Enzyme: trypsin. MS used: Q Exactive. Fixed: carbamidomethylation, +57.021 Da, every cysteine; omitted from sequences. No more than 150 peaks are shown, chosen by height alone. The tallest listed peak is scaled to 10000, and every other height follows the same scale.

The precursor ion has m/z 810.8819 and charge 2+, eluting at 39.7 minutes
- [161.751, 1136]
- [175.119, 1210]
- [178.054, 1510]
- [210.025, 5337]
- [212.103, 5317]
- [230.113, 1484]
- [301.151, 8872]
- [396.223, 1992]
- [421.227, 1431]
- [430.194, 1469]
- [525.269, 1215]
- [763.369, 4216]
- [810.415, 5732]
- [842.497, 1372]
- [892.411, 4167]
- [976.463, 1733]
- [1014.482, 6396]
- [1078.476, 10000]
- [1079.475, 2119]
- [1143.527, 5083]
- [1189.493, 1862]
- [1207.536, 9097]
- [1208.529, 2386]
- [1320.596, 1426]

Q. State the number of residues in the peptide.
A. 16 amino acid residues.

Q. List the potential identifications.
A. GTAAIEGEEGAVDM(ox)VR
Probability correct: 0.99

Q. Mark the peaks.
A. y10 1078.476 | y11 1207.536 | b4 301.151 | y10-CH4SO 1014.482 | b3-H2O 212.103 | y11-CH4SO 1143.527 | y7 763.369 | y8 892.411 | y11 M+1 1208.529 | y10 M+1 1079.475 | b5-H2O 396.223 | y11-H2O 1189.493 | b3 230.113 | y3 421.227 | y12 1320.596 | b6-H2O 525.269 | y1 175.119

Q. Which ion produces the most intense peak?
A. Identity of m/z 1078.476: y10 - the last 10 residues (GEEGAVDMVR), charge 1+.

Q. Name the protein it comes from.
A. Porphobilinogen deaminase (hemC, A0A9R0NQZ3), residues 260 to 275.